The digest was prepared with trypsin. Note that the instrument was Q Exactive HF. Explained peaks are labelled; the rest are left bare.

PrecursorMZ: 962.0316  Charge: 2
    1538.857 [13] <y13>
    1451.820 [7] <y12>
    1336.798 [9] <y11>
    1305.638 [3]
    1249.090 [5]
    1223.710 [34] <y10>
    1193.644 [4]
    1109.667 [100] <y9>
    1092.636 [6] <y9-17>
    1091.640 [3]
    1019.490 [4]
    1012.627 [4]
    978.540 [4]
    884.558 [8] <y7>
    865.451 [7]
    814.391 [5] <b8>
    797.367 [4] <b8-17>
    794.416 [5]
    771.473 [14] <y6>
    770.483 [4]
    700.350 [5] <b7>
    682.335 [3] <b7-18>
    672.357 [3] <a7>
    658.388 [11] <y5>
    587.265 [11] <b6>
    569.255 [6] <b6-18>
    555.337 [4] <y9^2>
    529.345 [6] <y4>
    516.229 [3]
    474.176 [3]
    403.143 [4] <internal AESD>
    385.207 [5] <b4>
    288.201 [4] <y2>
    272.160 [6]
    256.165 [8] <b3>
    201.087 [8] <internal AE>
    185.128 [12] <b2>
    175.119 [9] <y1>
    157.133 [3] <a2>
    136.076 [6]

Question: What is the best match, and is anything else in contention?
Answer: LAAESDLNPQLLEQLLR (prob. 99%)

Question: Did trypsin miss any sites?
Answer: Missed cleavages: none.

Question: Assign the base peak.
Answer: The peak at m/z 1109.667 is y9: the last 9 residues (PQLLEQLLR), charge 1+.

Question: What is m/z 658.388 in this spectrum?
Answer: The ion observed at m/z 658.388 is y5. It represents the last 5 residues (EQLLR), charge 1+.

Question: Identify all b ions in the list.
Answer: b2, b3, b4, b6, b7 and b8.